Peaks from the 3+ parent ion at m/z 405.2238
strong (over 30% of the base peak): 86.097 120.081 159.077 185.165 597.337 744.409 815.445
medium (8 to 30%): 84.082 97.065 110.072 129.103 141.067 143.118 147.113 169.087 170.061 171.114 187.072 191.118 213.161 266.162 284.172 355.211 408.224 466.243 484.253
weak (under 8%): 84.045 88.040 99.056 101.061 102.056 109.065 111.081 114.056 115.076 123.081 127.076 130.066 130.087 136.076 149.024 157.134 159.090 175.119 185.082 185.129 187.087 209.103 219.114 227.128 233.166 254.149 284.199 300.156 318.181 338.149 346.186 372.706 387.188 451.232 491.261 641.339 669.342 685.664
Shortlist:
  DALVAFLEAHK	99%
Mods: none; Chemical formula: C56H88N14O16; Calculated monoisotopic mass: 1212.6503 Da; Precursor mass error: -0.6 ppm; Matched intensity: 80%; Backbone bonds with an ion: 9 of 10; Protein's organism: Enterobacter cloacae
Peaks accounted for: 84.045 [imm. E-H2O], 84.082 [imm. K-NH3], 86.097 [imm. L/I], 88.040 [a1], 102.056 [imm. E], 110.072 [imm. H], 120.081 [imm. F], 129.103 [y1-H2O], 130.087 [y1-NH3], 143.118 [int VA-CO], 147.113 [y1], 157.134 [int AL-CO], 159.077 [a2], 171.114 [int VA], 185.129 [int AL], 185.165 [int LV-CO], 187.072 [b2], 191.118 [int AF-CO], 209.103 [int AH], 213.161 [int LV], 219.114 [int AF], 266.162 [y2-H2O], 284.172 [y2], 284.199 [int ALV], 300.156 [b3], 318.181 [int VAF], 338.149 [int EAH], 355.211 [y3], 372.706 [y6^2], 408.224 [y7^2], 451.232 [int LEAH], 466.243 [y4-H2O], 484.253 [y4], 597.337 [y5], 744.409 [y6], 815.445 [y7]

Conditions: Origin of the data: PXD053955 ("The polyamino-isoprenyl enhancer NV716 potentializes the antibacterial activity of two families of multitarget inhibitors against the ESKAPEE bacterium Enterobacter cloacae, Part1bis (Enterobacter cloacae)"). The sample is from Enterobacter cloacae. Experimental condition: strain: ATCC 23355; material: cell lysate; extract: streptavidin enrichment of click-labelled proteins. The proteins had been digested by trypsin. Spectrometer: Q Exactive Plus. Where isotope peaks gave a fragment's charge, it was converted to its singly charged m/z.